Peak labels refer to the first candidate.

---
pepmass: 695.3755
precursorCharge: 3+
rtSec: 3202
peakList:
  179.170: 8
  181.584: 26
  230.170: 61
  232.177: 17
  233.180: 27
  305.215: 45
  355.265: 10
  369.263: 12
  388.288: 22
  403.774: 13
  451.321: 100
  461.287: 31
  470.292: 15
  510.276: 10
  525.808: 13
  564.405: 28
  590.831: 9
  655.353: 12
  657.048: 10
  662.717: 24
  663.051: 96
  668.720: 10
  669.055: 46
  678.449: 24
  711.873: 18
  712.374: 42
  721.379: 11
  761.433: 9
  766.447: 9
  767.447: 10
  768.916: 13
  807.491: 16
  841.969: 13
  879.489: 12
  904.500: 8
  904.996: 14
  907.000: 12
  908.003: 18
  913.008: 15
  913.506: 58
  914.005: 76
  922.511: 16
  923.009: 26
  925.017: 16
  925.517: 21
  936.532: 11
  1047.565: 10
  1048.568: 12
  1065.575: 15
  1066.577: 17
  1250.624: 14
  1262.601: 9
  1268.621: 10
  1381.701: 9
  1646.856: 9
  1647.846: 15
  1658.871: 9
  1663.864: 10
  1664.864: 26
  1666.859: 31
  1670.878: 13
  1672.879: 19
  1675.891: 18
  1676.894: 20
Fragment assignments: intact tag at 305.215, b1++ at 369.263, b2-H3PO4++ at 403.774, y1 at 451.321, b3-H3PO4++ at 461.287, b3++ at 510.276, b4-H3PO4++ at 525.808, y2 at 564.405, parent-H3PO4+++ at 662.717, y3 at 678.449, b7-H3PO4++ at 711.873, y4 at 807.491, y5 at 936.532, y6-H2O at 1047.565, y6-H2O 13C at 1048.568, y6 at 1065.575, y6 13C at 1066.577
Proposed sequence: [TMTpro]-K[TMTpro]S[Phospho]DEEENIK[TMTpro] 99%
Theoretical neutral mass: 2083.1020 Da
Mass error: +1.3 ppm
Intensity explained: 29%
Bond coverage: 7 of 8
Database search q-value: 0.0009
Stretches of unproven order: S2-D3

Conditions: Taxonomy: Plasmodium falciparum 3D7. Conditions of this sample: strain: 3D7; material: schizonts; treatment: compound 2 for 2 h then washout for 15 min; extract: phosphopeptides (SMOAC TiO2 and Fe-NTA), high pH reversed-phase fraction; tmt mix: PKG-GFP control, pkg T695A and pkg T695E lines (rapamycin treated), 3 biological x 2 technical replicates; fraction: 4. Protein cleavage by trypsin. Spectra were recorded on Orbitrap Eclipse using HCD fragmentation.